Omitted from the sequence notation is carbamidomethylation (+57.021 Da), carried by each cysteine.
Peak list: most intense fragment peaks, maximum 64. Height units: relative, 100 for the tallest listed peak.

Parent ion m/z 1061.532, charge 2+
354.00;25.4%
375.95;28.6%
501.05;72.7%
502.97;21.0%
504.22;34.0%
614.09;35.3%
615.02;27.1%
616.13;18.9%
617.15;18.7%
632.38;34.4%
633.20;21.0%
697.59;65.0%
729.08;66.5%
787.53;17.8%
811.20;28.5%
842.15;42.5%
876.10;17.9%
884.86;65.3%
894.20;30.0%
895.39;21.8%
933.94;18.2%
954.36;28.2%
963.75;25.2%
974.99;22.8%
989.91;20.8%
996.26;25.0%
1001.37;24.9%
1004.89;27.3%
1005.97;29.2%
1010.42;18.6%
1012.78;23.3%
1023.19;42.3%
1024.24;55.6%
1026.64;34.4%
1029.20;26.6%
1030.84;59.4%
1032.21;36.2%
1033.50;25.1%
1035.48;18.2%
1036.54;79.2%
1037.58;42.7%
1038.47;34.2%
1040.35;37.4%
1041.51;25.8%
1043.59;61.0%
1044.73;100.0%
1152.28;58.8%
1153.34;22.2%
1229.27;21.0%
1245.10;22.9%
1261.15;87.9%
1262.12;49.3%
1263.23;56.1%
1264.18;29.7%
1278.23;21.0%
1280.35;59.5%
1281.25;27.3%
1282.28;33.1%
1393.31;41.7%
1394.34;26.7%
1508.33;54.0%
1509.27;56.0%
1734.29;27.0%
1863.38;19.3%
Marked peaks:
504.22	y4
632.38	y5
894.20	y7
1023.19	y8
1152.28	y9
1280.35	y10
1393.31	y11
697.59	y11(2+)
1508.33	y12
811.20	y13(2+)
884.86	y14(2+)
1005.97	y16(2+)
354.00	b3
501.05	b4
614.09	b5
729.08	b6
842.15	b7
502.97	y8-H2O(2+)
895.39	y7 isotope
1153.34	y9 isotope
1281.25	y10 isotope
1394.34	y11 isotope
Peptide: [Gln->pyro-Glu]-QLEFIDIQEEYVKDELK [firm, 99%]
Chemical formula: C97H148N20O33 | Monoisotopic mass: 2121.0518 Da | Matched intensity: 39% | Precursor neutral mass: 2121.049 Da | Order not shown by the fragments: L2-E3, Y11-V12, D14-K17

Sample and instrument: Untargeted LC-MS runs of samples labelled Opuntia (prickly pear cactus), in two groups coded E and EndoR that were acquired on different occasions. Proteins were subjected to digestion with trypsin. Fragmentation by CID. Fragment masses are of low resolution, good to about 0.5 m/z.